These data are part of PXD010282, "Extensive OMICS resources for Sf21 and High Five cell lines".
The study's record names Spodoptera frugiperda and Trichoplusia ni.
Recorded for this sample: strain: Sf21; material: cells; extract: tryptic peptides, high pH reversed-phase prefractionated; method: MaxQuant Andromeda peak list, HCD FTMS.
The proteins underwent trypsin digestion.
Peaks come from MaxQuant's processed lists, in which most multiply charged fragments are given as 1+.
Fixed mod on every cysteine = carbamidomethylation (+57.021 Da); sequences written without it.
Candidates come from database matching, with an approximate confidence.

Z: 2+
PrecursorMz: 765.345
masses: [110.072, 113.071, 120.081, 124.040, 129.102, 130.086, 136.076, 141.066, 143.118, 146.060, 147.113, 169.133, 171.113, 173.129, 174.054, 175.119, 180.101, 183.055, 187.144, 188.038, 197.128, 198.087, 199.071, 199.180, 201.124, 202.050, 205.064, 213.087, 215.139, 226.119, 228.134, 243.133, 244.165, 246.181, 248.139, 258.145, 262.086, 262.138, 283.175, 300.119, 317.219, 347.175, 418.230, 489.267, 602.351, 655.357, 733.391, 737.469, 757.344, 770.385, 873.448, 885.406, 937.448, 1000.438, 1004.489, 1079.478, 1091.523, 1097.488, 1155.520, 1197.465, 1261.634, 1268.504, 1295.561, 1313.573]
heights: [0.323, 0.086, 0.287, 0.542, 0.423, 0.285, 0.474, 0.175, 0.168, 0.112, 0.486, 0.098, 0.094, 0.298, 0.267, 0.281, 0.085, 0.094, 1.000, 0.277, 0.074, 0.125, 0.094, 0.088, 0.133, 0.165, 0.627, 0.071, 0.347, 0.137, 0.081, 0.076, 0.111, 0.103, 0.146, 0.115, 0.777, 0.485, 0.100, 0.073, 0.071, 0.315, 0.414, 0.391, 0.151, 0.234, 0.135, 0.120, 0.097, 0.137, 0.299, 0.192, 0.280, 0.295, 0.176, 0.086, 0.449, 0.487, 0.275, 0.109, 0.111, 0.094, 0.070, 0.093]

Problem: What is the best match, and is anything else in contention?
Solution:
  GM(ox)GLSMGM(ox)MLAGVDK | 90%

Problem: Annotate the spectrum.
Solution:
m/z 129.102: y1-18
m/z 130.086: y1-17
m/z 141.066: b2-64
m/z 147.113: y1
m/z 198.087: b3-64
m/z 205.064: b2
m/z 228.134: internal-AGV
m/z 258.145: internal-GLS
m/z 262.086: b3
m/z 262.138: y2
m/z 418.230: y4
m/z 489.267: y5
m/z 602.351: y6
m/z 733.391: y7
m/z 873.448: y9-64
m/z 937.448: y9
m/z 1004.489: y10-64
m/z 1091.523: y11-64
m/z 1155.520: y11
m/z 1261.634: y13-64

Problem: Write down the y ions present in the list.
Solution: y1, y2, y4, y5, y6, y7, y9 and y11.

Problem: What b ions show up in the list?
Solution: b2 and b3.